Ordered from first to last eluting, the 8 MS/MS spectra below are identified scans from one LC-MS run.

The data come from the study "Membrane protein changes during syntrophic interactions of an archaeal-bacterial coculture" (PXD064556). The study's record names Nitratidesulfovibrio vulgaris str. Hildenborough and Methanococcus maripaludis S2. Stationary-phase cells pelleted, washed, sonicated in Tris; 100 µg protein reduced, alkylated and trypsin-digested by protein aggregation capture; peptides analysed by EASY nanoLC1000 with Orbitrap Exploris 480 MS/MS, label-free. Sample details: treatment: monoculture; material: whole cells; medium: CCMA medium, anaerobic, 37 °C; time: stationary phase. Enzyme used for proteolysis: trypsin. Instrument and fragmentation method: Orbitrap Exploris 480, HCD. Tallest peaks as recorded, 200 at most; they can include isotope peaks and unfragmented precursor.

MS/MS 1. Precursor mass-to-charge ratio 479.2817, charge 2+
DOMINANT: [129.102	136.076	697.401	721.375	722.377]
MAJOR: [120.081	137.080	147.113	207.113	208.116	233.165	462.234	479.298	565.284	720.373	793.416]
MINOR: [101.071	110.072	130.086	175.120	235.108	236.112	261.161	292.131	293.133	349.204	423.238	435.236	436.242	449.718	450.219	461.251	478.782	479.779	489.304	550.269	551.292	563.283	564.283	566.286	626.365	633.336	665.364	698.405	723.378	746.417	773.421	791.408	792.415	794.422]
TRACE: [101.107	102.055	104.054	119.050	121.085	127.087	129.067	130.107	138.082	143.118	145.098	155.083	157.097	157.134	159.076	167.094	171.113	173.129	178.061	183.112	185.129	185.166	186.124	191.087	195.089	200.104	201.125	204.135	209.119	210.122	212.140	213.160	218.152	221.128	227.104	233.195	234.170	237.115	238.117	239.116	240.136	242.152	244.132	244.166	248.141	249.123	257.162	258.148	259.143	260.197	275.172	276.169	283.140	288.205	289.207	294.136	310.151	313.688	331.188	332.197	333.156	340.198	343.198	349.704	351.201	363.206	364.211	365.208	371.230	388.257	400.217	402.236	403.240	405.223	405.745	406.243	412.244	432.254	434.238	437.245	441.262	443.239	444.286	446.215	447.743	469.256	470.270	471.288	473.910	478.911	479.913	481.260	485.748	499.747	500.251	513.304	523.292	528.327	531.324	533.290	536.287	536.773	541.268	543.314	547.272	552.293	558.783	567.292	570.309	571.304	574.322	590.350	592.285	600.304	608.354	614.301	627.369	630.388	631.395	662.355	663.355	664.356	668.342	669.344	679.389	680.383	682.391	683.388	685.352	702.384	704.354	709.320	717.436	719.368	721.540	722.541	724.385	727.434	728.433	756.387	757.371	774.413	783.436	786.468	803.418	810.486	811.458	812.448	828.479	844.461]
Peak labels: imm. Q = 101.071; imm. K = 101.107; imm. H = 110.072; imm. F = 120.081; imm. F iso1 = 121.085; y1-H2O = 129.102; y1-NH3 = 130.086; y1-H2O iso1 = 130.107; y1 = 147.113; a2 = 233.165; a2 iso1 = 234.170; y2-H2O = 257.162; y2-NH3 = 258.148; b2 = 261.161; y2 = 275.172; internal-AHT = 310.151; y5(2+) = 313.688; b3 = 332.197; y6-H2O(2+) = 340.198; internal-TIQ = 343.198; y6(2+) = 349.204; y6(2+) iso1 = 349.704; y3-NH3 = 371.230; y3 = 388.257; y7(2+) = 405.745; y7(2+) iso1 = 406.243; internal-IAHT = 423.238; a4 = 441.262; b4 = 469.256; y4 = 489.304; b5 = 570.309; y5-H2O = 608.354; y5 = 626.365; y5 iso1 = 627.369; y6-H2O = 679.389; y6 = 697.401; y6 iso1 = 698.405; y7 = 810.486
Sequence: FIAHTIQK, secure
Mods: none
Molecular formula: C45H72N12O11
Protein's organism: Methanococcus maripaludis
Neutral mass: 956.549 Da
Residues whose order the peaks leave open: none
Probably co-isolated: IAAQAADVAK/2 at m/z 479.27, with b2 = 185.129; y2 = 218.152; y6 = 574.322; y7 = 702.384; y8 = 773.421; y9 = 844.461

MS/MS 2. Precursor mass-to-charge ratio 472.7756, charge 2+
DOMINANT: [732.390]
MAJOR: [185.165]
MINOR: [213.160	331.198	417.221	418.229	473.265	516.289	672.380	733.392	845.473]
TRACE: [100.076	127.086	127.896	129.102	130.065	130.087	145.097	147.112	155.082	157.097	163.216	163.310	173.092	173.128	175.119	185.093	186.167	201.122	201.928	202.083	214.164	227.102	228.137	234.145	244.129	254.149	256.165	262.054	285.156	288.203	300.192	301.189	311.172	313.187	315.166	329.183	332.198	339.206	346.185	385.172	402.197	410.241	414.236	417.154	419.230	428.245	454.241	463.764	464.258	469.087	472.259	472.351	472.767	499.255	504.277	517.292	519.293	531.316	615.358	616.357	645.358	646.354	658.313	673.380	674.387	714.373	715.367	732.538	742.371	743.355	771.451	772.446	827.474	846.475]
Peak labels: y1-H2O = 129.102; y1-NH3 = 130.087; y1 = 147.112; internal-SP-CO = 157.097; internal-IS-CO = 173.128; internal-SP = 185.093; a2 = 185.165; a2 iso1 = 186.167; internal-IS = 201.122; internal-SN = 202.083; b2 = 213.160; b2 iso1 = 214.164; y2 = 234.145; b3 = 300.192; y3-H2O = 313.187; internal-ISN = 315.166; y3 = 331.198; internal-SNIS = 402.197; b4 = 414.236; y4 = 418.229; y4 iso1 = 419.230; precursor-H2O(2+) = 463.764; precursor-NH3(2+) = 464.258; y5 = 531.316; y6 = 645.358; y7-H2O = 714.373; y7-NH3 = 715.367; y7 = 732.390; y7 iso1 = 733.392; y8 = 845.473; y8 iso1 = 846.475
Sequence: VISNISPSK, secure
Mods: none
Molecular formula: C41H73N11O14
Protein's organism: Methanococcus maripaludis
Neutral mass: 943.537 Da
Residues whose order the peaks leave open: none
Probably co-isolated: ATVGVVAGGGR/2 at m/z 472.27, with b2 = 173.092; y1 = 175.119; b4 = 329.183; y4 = 346.185; y5 = 417.221; y6 = 516.289; y7 = 615.358; y8 = 672.380; y9 = 771.451

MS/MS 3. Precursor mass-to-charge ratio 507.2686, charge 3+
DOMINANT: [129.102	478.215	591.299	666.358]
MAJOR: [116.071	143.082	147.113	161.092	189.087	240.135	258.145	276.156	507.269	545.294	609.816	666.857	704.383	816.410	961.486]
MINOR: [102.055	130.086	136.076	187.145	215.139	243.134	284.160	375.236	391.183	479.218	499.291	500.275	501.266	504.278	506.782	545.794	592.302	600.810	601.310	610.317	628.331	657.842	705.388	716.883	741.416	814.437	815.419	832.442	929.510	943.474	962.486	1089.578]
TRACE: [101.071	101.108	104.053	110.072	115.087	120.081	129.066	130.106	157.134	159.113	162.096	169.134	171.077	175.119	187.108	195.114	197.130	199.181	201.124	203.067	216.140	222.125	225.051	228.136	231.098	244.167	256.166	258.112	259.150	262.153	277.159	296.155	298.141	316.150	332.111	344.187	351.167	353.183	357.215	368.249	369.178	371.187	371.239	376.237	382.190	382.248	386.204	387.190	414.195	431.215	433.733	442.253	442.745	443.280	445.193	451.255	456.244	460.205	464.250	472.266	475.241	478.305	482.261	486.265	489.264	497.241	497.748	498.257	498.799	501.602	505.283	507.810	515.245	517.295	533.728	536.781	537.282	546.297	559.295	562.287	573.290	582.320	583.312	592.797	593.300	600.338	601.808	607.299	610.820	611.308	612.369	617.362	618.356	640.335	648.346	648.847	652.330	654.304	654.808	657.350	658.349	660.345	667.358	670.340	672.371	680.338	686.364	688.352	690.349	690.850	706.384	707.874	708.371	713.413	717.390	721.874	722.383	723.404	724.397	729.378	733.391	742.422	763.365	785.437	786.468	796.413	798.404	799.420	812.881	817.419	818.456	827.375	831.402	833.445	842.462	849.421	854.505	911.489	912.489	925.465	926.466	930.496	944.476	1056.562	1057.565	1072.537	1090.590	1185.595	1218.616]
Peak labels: imm. Q = 101.071; imm. K = 101.108; imm. E = 102.055; y1-H2O = 129.102; y1-NH3 = 130.086; y1-H2O iso1 = 130.106; y1 = 147.113; a2 = 161.092; a2 iso1 = 162.096; b2-H2O = 171.077; internal-TL-CO = 187.145; b2 = 189.087; internal-TL-H2O = 197.130; internal-IS = 201.124; internal-SD = 203.067; internal-TL = 215.139; internal-TL iso1 = 216.140; y4-NH3(2+) = 231.098; internal-LE = 243.134; y2-H2O = 258.145; y2-H2O iso1 = 259.150; y2 = 276.156; y2 iso1 = 277.159; b3-H2O = 284.160; y5(2+) = 296.155; internal-ISD-H2O = 298.141; internal-ISD = 316.150; internal-SDE = 332.111; internal-EKE-H2O = 369.178; internal-KEQ = 386.204; internal-EKE = 387.190; y3 = 391.183; b4 = 431.215; internal-ISDE = 445.193; b8-H2O(2+) = 456.244; y4-H2O = 460.205; y4 = 478.215; y4 iso1 = 479.218; internal-KEQI = 499.291; internal-LEKE = 500.275; precursor-H2O(3+) = 501.266; precursor-H2O(3+) iso1 = 501.602; precursor(3+) = 507.269; internal-EKEQ = 515.245; y9-NH3(2+) = 536.781; y9-NH3(2+) iso1 = 537.282; y9(2+) = 545.294; y9(2+) iso1 = 545.794; y9(2+) iso2 = 546.297; y5-H2O = 573.290; y5 = 591.299; y5 iso1 = 592.302; y10-H2O(2+) = 600.810; y10-H2O(2+) iso1 = 601.310; y10-H2O(2+) iso2 = 601.808; y10(2+) = 609.816; y10(2+) iso1 = 610.317; y10(2+) iso2 = 610.820; y11-H2O(2+) = 657.350; y11-NH3(2+) = 657.842; y11-NH3(2+) iso1 = 658.349; y11(2+) = 666.358; y11(2+) iso1 = 666.857; y11(2+) iso2 = 667.358; b6-H2O = 670.340; b6 = 688.352; y6 = 704.383; y6 iso1 = 705.388; y12-H2O(2+) = 707.874; y12-H2O(2+) iso1 = 708.371; y12(2+) = 716.883; y12(2+) iso1 = 717.390; b7-H2O = 798.404; y7-H2O = 814.437; y7-NH3 = 815.419; b7 = 816.410; b7 iso1 = 817.419; y7 = 832.442; y7 iso1 = 833.445; b8-H2O = 911.489; b8-H2O iso1 = 912.489; y8-H2O = 943.474; y8-H2O iso1 = 944.476; y8 = 961.486; y8 iso1 = 962.486; y9 = 1089.578; y9 iso1 = 1090.590; y10 = 1218.616
Sequence: STLEKEQIISDEK, secure
Mods: none
Molecular formula: C64H110N16O26
Protein's organism: Methanococcus maripaludis
Neutral mass: 1518.784 Da
Residues whose order the peaks leave open: none

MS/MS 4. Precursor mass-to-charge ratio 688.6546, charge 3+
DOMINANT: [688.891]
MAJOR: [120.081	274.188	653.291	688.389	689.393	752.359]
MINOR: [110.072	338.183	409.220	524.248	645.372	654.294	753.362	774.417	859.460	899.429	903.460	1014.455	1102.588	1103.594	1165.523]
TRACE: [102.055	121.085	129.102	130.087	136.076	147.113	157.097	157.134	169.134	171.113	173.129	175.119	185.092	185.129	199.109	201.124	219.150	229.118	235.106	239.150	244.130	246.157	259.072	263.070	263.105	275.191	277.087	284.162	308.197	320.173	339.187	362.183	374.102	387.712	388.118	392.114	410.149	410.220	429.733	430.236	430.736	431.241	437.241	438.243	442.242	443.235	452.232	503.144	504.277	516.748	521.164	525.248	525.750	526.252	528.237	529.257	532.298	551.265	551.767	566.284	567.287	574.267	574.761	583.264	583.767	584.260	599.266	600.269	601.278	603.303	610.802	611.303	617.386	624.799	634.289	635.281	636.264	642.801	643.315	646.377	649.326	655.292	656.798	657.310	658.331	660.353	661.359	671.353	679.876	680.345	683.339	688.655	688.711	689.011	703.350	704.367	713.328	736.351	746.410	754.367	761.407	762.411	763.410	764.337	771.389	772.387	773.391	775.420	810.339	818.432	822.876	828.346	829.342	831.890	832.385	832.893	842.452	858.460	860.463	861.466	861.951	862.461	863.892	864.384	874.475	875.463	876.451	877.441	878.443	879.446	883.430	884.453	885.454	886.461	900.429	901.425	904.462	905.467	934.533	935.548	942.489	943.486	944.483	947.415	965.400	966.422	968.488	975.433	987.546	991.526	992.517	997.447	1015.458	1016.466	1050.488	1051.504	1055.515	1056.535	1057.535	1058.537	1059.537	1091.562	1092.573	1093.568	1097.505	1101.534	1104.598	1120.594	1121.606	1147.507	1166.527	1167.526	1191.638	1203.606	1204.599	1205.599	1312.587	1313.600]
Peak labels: imm. E = 102.055; imm. H = 110.072; imm. F = 120.081; imm. F iso1 = 121.085; imm. Y = 136.076; a2 = 173.129; y1 = 175.119; b2 = 201.124; internal-VE = 229.118; internal-YA = 235.106; y2 = 246.157; internal-M[Oxidation]D = 263.070; internal-DF = 263.105; internal-EM[Oxidation] = 277.087; internal-PPL = 308.197; b3-H2O = 320.173; b3 = 338.183; b3 iso1 = 339.187; internal-EM[Oxidation]D-H2O = 374.102; b7(2+) = 387.712; internal-EM[Oxidation]D = 392.114; y3 = 409.220; y3 iso1 = 410.220; internal-VHPP = 431.241; internal-PPLE = 437.241; internal-PPLE iso1 = 438.243; b8(2+) = 452.232; b9-H2O(2+) = 516.748; y4 = 524.248; y4 iso1 = 525.248; y4 iso2 = 526.252; internal-PPLEE = 566.284; internal-PPLEE iso1 = 567.287; b10(2+) = 583.264; b10(2+) iso1 = 583.767; y5-H2O = 635.281; y5-NH3 = 636.264; b6 = 645.372; b6 iso1 = 646.377; y5 = 653.291; y5 iso1 = 654.294; y5 iso2 = 655.292; b11(2+) = 656.798; precursor(3+) = 688.655; y6 = 752.359; y6 iso1 = 753.362; y6 iso2 = 754.367; b7 = 774.417; b7 iso1 = 775.420; y14-CH4SO(2+) = 831.890; y14-CH4SO(2+) iso1 = 832.385; y14-CH4SO(2+) iso2 = 832.893; y14(2+) = 863.892; a8 = 875.463; b8-H2O = 885.454; b8-H2O iso1 = 886.461; y7 = 899.429; y7 iso1 = 900.429; y7 iso2 = 901.425; b8 = 903.460; b8 iso1 = 904.462; b8 iso2 = 905.467; y8 = 1014.455; y8 iso1 = 1015.458; y8 iso2 = 1016.466; b9 = 1050.488; b10-H2O = 1147.507; b10 = 1165.523; b10 iso1 = 1166.527; b10 iso2 = 1167.526; b11 = 1312.587; b11 iso1 = 1313.600
Sequence: TVHPPLEEM[Oxidation]DFVEDYAR, secure
Mods: oxidation on M9
Molecular formula: C91H134N22O31S
Protein's organism: Methanococcus maripaludis
Neutral mass: 2062.942 Da
Residues whose order the peaks leave open: T1-V2, P4-L6
Probably co-isolated: VRADGLYVLDVR/2 at m/z 688.39, with y2 = 274.188; b4 = 442.242; b8 = 874.475; y8 = 934.533; b10 = 1102.588

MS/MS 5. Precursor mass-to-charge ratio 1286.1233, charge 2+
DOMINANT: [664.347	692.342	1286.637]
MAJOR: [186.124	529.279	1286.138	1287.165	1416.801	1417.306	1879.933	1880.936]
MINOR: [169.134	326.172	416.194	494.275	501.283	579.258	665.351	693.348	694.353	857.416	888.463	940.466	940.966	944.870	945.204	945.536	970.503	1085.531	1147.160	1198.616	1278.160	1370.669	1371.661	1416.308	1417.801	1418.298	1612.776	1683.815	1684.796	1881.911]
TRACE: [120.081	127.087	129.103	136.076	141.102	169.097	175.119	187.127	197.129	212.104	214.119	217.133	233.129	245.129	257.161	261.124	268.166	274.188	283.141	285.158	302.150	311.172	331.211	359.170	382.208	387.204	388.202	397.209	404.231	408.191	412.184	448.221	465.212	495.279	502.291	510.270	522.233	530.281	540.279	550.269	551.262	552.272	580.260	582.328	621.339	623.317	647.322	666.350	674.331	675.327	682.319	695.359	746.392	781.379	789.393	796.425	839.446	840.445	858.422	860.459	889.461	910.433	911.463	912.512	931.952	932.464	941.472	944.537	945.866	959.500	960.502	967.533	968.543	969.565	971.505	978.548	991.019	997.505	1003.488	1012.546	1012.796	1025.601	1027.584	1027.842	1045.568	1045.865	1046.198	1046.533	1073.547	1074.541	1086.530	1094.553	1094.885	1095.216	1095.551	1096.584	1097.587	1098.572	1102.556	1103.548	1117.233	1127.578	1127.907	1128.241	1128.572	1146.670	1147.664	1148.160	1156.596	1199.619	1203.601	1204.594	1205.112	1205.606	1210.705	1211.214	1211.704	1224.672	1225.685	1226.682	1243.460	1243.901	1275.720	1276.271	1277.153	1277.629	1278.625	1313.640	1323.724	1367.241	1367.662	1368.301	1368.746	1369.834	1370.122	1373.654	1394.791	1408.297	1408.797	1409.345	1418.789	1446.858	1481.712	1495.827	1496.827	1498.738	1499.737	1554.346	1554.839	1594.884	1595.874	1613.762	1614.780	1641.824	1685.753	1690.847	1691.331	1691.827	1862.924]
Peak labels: imm. F = 120.081; imm. Y = 136.076; internal-PV-CO = 169.134; y1 = 175.119; internal-PV = 197.129; internal-PF-CO = 217.133; a2 = 233.129; internal-PF = 245.129; y2-NH3 = 257.161; b2 = 261.124; internal-GIP = 268.166; y2 = 274.188; internal-VAN = 285.158; internal-PFG = 302.150; y3 = 331.211; internal-PFGG = 359.170; internal-PVAN = 382.208; b3 = 408.191; internal-PFGGG = 416.194; b4 = 465.212; y4 = 494.275; y4 iso1 = 495.279; internal-PVANQ = 510.270; b5 = 522.233; internal-PFGGGI = 529.279; internal-PFGGGI iso1 = 530.281; a6 = 551.262; b6 = 579.258; b6 iso1 = 580.260; y5 = 623.317; a7 = 664.347; a7 iso1 = 665.351; a7 iso2 = 666.350; b7-H2O = 674.331; b7 = 692.342; b7 iso1 = 693.348; b7 iso2 = 694.353; b7 iso3 = 695.359; b8 = 789.393; y7 = 857.416; y7 iso1 = 858.422; b9 = 888.463; b9 iso1 = 889.461; y17-NH3(2+) = 931.952; y17(2+) = 940.466; y17(2+) iso1 = 940.966; y17(2+) iso2 = 941.472; b10 = 959.500; b10 iso1 = 960.502; y8 = 970.503; y8 iso1 = 971.505; b11 = 1073.547; b11 iso1 = 1074.541; y9 = 1085.531; y9 iso1 = 1086.530; y10 = 1198.616; y10 iso1 = 1199.619; y23(2+) = 1204.594; precursor-NH3(2+) = 1277.629; precursor(2+) = 1286.138; precursor(2+) iso1 = 1286.637; y11 = 1313.640; y12 = 1370.669; b14 = 1373.654; y13-NH3 = 1481.712; y13 = 1498.738; y13 iso1 = 1499.737; y14 = 1612.776; y15 = 1683.815; y17 = 1879.933; y17 iso1 = 1880.936
Sequence: YPFGGGIPVANQGDIDIYAEYGVR, probable
Mods: none
Molecular formula: C118H171N29O36
Protein's organism: Methanococcus maripaludis
Neutral mass: 2570.232 Da
Residues whose order the peaks leave open: Y18-A19

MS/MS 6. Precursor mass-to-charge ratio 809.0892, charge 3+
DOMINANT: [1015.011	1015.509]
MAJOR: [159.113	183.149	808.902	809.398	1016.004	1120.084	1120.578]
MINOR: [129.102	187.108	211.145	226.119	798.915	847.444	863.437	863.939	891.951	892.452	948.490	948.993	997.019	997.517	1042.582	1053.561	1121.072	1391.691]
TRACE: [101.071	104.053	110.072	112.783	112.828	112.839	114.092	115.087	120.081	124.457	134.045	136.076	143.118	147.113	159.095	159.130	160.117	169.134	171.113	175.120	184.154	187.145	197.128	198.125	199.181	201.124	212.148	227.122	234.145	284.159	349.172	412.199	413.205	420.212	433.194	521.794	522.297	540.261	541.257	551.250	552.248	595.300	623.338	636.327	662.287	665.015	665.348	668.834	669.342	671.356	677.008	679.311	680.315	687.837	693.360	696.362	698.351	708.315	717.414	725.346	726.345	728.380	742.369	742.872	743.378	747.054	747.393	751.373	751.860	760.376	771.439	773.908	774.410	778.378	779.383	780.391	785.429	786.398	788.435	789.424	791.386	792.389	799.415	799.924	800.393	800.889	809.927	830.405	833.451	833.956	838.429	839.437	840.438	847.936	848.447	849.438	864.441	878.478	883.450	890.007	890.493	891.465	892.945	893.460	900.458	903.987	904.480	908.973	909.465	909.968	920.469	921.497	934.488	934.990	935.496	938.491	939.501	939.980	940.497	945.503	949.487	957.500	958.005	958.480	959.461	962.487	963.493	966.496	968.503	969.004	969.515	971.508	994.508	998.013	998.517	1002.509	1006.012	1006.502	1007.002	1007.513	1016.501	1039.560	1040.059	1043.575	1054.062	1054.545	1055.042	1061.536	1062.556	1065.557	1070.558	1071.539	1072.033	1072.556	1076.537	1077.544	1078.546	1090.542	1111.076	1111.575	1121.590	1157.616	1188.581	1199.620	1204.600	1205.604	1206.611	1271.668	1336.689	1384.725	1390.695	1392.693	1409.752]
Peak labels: imm. M = 104.053; imm. H = 110.072; imm. F = 120.081; y1 = 134.045; a2 = 159.113; a2 iso1 = 160.117; b2 = 187.108; b3 = 284.159; internal-IPDS = 413.205; y4 = 433.194; internal-PIPDSI = 623.338; y6 = 693.360; b7 = 696.362; internal-PDSIRE = 698.351; y19(3+) = 747.054; y19(3+) iso1 = 747.393; b14-H2O(2+) = 789.424; y13-NH3(2+) = 800.393; y13-NH3(2+) iso1 = 800.889; y7 = 830.405; y15-NH3(2+) = 900.458; y15(2+) = 908.973; y8 = 959.461; y16(2+) = 966.496; b17(2+) = 997.019; b17(2+) iso1 = 997.517; b17(2+) iso2 = 998.013; b17(2+) iso3 = 998.517; y17-H2O(2+) = 1006.012; y17-NH3(2+) = 1006.502; y17-NH3(2+) iso1 = 1007.002; y17(2+) = 1015.011; y17(2+) iso1 = 1015.509; y17(2+) iso2 = 1016.004; y17(2+) iso3 = 1016.501; y18-H2O(2+) = 1062.556; y18(2+) = 1071.539; y18(2+) iso1 = 1072.033; b10-NH3 = 1077.544; b10-NH3 iso1 = 1078.546; y19-H2O(2+) = 1111.076; y19-H2O(2+) iso1 = 1111.575; y19(2+) = 1120.084; y19(2+) iso1 = 1120.578; y19(2+) iso2 = 1121.072
Sequence: SVPIPDSIREKLMEHFIEGID, probable
Mods: none
Molecular formula: C108H173N27O34S
Protein's organism: Methanococcus maripaludis
Neutral mass: 2424.246 Da
Residues whose order the peaks leave open: S1-V2, I8-M13, F16-I17, E18-I20

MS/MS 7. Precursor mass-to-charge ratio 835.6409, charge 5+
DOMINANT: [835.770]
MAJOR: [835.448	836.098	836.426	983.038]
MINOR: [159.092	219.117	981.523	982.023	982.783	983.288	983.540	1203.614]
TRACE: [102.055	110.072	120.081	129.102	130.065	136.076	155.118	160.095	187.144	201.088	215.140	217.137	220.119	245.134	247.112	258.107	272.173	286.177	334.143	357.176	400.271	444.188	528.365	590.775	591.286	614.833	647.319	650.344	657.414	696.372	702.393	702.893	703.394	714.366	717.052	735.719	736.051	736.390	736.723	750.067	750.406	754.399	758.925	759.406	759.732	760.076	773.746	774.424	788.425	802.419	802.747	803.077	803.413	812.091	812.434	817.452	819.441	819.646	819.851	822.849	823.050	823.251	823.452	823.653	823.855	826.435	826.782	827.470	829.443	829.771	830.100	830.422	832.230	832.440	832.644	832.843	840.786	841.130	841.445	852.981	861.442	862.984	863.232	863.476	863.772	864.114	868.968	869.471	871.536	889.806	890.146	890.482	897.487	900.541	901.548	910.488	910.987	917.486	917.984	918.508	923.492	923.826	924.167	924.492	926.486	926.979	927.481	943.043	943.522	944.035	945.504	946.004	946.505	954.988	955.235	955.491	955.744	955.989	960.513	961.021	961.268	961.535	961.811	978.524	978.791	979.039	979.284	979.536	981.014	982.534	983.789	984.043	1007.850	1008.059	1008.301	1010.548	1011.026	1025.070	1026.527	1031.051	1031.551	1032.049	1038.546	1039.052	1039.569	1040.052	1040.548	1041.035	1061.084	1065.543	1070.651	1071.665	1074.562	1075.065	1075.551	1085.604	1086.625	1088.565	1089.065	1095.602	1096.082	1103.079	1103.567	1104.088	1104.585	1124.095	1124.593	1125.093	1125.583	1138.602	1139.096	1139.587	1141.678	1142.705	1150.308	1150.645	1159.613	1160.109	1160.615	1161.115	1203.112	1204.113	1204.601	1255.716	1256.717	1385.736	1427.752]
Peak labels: imm. E = 102.055; imm. H = 110.072; imm. F = 120.081; imm. Y = 136.076; a2 = 219.117; a2 iso1 = 220.119; b2 = 247.112; y2 = 272.173; b3 = 334.143; internal-NIE = 357.176; y3 = 400.271; y4 = 528.365; b11(2+) = 590.775; b12(2+) = 647.319; y5 = 657.414; y12(2+) = 702.393; y12(2+) iso1 = 702.893; y12(2+) iso2 = 703.394; b14(2+) = 754.399; y13(2+) = 758.925; precursor-NH3(5+) = 832.230; b23(3+) = 832.440; y22(3+) = 840.786; y15(2+) = 868.968; y15(2+) iso1 = 869.471; y7 = 871.536; y23(3+) = 889.806; y23(3+) iso1 = 890.146; y23(3+) iso2 = 890.482; y16-H2O(2+) = 917.486; y16-H2O(2+) iso1 = 917.984; y24(3+) = 923.492; y24(3+) iso1 = 923.826; y24(3+) iso2 = 924.167; y16(2+) = 926.486; y17(2+) = 983.038; y17(2+) iso1 = 983.540; y17(2+) iso2 = 984.043; y18-H2O(2+) = 1031.051; y18-H2O(2+) iso1 = 1031.551; y18-H2O(2+) iso2 = 1032.049; y18(2+) = 1040.052; y18(2+) iso1 = 1040.548; y19-NH3(2+) = 1095.602; y19(2+) = 1104.088; y19(2+) iso1 = 1104.585; y12-H2O = 1385.736
Sequence: M[Oxidation]VSAANHPNIELITFAEIKNIDGYIGNFDVTLEKKPR, probable
Mods: oxidation on M1
Molecular formula: C187H297N49O57S
Protein's organism: Methanococcus maripaludis
Neutral mass: 4173.168 Da
Residues whose order the peaks leave open: M1-V2, A4-E11, A16-I18, G26-V30, T31-L32, P36-R37

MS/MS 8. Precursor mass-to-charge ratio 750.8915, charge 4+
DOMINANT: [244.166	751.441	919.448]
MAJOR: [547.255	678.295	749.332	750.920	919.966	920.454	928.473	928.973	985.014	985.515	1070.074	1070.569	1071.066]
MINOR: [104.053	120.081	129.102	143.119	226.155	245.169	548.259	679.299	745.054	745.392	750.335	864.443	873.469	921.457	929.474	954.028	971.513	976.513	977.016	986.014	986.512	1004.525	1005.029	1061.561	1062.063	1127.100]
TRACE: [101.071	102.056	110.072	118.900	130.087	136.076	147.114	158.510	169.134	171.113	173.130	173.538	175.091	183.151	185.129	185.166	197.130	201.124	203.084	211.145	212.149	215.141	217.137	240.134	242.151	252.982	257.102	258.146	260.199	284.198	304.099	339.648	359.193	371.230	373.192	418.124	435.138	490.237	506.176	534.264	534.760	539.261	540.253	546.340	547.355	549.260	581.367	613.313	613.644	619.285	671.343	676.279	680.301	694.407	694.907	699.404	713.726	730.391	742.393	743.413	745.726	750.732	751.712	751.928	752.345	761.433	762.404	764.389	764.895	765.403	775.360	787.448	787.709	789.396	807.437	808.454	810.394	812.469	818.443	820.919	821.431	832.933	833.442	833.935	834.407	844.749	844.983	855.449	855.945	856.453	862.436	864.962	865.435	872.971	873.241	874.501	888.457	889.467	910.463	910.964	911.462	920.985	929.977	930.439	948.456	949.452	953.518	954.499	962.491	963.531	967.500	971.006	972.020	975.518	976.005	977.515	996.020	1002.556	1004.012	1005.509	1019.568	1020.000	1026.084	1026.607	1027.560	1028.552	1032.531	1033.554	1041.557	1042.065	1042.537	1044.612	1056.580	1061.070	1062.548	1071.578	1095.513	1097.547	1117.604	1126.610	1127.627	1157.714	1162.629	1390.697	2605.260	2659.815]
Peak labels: imm. Q = 101.071; a1 = 102.056; imm. M = 104.053; imm. H = 110.072; imm. F = 120.081; y1-H2O = 129.102; y1-NH3 = 130.087; imm. Y = 136.076; internal-LG-CO = 143.119; y1 = 147.114; internal-PV-CO = 169.134; internal-LG = 171.113; internal-LS-CO = 173.130; internal-AM-CO = 175.091; internal-LA = 185.129; internal-PV = 197.130; internal-LS = 201.124; internal-AM = 203.084; y2-H2O = 226.155; b2-H2O = 240.134; internal-QL = 242.151; y2 = 244.166; y2 iso1 = 245.169; b2 = 258.146; internal-LLG = 284.198; internal-GMD = 304.099; y6(2+) = 339.648; y3 = 359.193; b3 = 371.230; internal-GLAM = 373.192; internal-MGMD = 435.138; y4 = 490.237; b9-H2O(2+) = 539.261; internal-PVVHL = 546.340; y5 = 547.255; y5 iso1 = 548.259; y5 iso2 = 549.260; b6 = 671.343; y6 = 678.295; y6 iso1 = 679.299; y6 iso2 = 680.301; b19(3+) = 713.726; b13(2+) = 764.389; b13(2+) iso1 = 764.895; b13(2+) iso2 = 765.403; b14(2+) = 820.919; b7 = 834.407; y16(2+) = 855.449; y16(2+) iso1 = 855.945; y16(2+) iso2 = 856.453; b15(2+) = 864.443; y9 = 919.448; b16-NH3(2+) = 919.966; a8 = 920.454; a8 iso1 = 921.457; b16(2+) = 928.473; b16(2+) iso1 = 928.973; b16(2+) iso2 = 929.474; b16(2+) iso3 = 929.977; b8-H2O = 930.439; b8 = 948.456; b8 iso1 = 949.452; y18(2+) = 953.518; b17-H2O(2+) = 976.005; b17-NH3(2+) = 976.513; b17-NH3(2+) iso1 = 977.016; b17-NH3(2+) iso2 = 977.515; b17(2+) = 985.014; b17(2+) iso1 = 985.515; b17(2+) iso2 = 986.014; b17(2+) iso3 = 986.512; y10 = 1032.531; b18(2+) = 1041.557; b18(2+) iso1 = 1042.065; b19-H2O(2+) = 1061.070; b19-NH3(2+) = 1061.561; b19-NH3(2+) iso1 = 1062.063; b19(2+) = 1070.074; b19(2+) iso1 = 1070.569; b19(2+) iso2 = 1071.066; b9 = 1095.513; b20-H2O(2+) = 1117.604; b20(2+) = 1126.610; b12 = 1390.697
Sequence: EKLGNEYNFPVVHLSQLLGLAMGMDPK, secure
Mods: none
Molecular formula: C135H214N34O39S2
Protein's organism: Methanococcus maripaludis
Neutral mass: 2999.537 Da
Residues whose order the peaks leave open: E1-K2, G4-E6, P10-V11